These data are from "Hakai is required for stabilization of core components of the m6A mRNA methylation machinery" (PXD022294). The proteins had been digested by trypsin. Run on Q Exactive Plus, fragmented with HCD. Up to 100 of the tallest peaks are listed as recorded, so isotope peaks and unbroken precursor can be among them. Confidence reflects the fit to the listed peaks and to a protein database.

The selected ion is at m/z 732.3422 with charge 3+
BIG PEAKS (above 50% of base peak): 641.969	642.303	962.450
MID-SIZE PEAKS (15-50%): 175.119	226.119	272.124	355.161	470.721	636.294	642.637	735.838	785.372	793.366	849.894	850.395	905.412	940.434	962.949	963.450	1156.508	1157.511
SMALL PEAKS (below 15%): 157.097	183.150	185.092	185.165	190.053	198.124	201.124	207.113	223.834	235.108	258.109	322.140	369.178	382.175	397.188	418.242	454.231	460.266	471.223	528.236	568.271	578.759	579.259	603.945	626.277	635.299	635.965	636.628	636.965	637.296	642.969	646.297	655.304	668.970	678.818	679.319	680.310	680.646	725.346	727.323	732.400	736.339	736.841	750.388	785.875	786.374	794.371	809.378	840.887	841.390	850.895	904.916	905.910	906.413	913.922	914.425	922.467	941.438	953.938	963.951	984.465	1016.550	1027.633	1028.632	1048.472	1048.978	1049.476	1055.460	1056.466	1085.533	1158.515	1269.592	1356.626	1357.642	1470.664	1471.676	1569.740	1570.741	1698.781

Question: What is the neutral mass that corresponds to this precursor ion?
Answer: It comes to 2194.005 Da, via (m/z − 1.00728) × 3.

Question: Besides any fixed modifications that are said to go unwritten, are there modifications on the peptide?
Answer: Yes, the peptide carries N-ethylmaleimide on C15.

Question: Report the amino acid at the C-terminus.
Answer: R, arginine.

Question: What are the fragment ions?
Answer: 175.119 is y1 +R, 418.242 is y3 +KD, 646.297 is y4 +C[Nethylmaleimide], 793.366 is y5 +F, 397.188 is y5++, 940.434 is y6 +F, 470.721 is y6++, 1055.460 is y7 +D, 528.236 is y7++, 1156.508 is y8 +T, 578.759 is y8++, 1269.592 is y9 +I, 635.299 is y9++, 1356.626 is y10 +S, 678.818 is y10++, 1470.664 is y11 +N, 735.838 is y11++, 1569.740 is y12 +V, 785.372 is y12++, 1698.781 is y13 +E, 849.894 is y13++, 913.922 is y14++ +Q, 962.450 is y15++ +P, 641.969 is y15+++, 680.310 is y16+++ +D, 1048.472 is y17++ +G, 157.097 is b2 +VG, 272.124 is b3 +D, 369.178 is b4 +P, 626.277 is b6 +QE, 725.346 is b7 +V, 727.323 is y11-NH3++, 840.887 is y13-H2O++, 904.916 is y14-H2O++, 905.412 is y14-NH3++, 953.938 is y15-NH3++, 198.124 is internal PQ-CO, 201.124 is internal SI, 226.119 is internal PQ, 258.109 is internal QE, 355.161 is internal PQE, 454.231 is internal PQEV, 471.223 is internal QEVN, 568.271 is internal PQEVN, 655.304 is internal PQEVNS, 579.259 is y8++ iso1, 642.303 is y15+++ iso1, 642.637 is y15+++ iso2, 642.969 is y15+++ iso3, 679.319 is y10++ iso1, 680.646 is y16+++ iso1, 736.339 is y11++ iso1, 736.841 is y11++ iso2, 785.875 is y12++ iso1, 786.374 is y12++ iso2, 794.371 is y5 iso1, 841.390 is y13-H2O++ iso1, 850.395 is y13++ iso1, 850.895 is y13++ iso2, 905.910 is y14-NH3++ iso1, 906.413 is y14-NH3++ iso2, 914.425 is y14++ iso1, 941.438 is y6 iso1, 962.949 is y15++ iso1, 963.450 is y15++ iso2, 963.951 is y15++ iso3, 1048.978 is y17++ iso1, 1049.476 is y17++ iso2, 1056.466 is y7 iso1, 1157.511 is y8 iso1, 1158.515 is y8 iso2, 1471.676 is y11 iso1, 1570.741 is y12 iso1

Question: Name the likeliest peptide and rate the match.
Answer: {"VGDPQEVNSITDFFC[Nethylmaleimide]KDR": "99%"}